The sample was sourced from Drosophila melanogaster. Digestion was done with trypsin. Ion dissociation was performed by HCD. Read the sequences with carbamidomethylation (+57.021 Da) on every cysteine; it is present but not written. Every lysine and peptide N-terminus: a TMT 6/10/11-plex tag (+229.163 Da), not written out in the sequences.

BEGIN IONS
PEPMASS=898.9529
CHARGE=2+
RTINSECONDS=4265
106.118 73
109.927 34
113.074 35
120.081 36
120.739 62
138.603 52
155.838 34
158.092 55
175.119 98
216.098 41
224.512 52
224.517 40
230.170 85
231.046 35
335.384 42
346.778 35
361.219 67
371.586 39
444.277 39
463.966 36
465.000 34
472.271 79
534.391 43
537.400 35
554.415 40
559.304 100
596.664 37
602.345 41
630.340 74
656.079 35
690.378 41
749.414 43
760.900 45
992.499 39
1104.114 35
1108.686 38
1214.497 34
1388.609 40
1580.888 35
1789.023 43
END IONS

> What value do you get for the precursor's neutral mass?
1795.891 Da [(m/z − 1.00728) × 2].

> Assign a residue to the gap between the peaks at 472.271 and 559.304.
Between the peaks lies a gap of 87.033, matching serine (S), for which the residue mass is 87.032.

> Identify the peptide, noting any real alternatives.
GGQSAFTNDLTDVSR (almost certain)

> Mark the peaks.
175.12: y1 | 361.22: y3 | 690.38: y6 | 472.27: b3 | 559.30: b4 | 630.34: b5 | 992.50: b8 | 158.09: y1-NH3 | 444.28: a3 | 602.35: a5 | 120.08: imm F | 230.17: cleaved tag

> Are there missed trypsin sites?
None present.

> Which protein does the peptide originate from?
RNA helicase (Rs1, Q7JQN4), residues 711 to 725.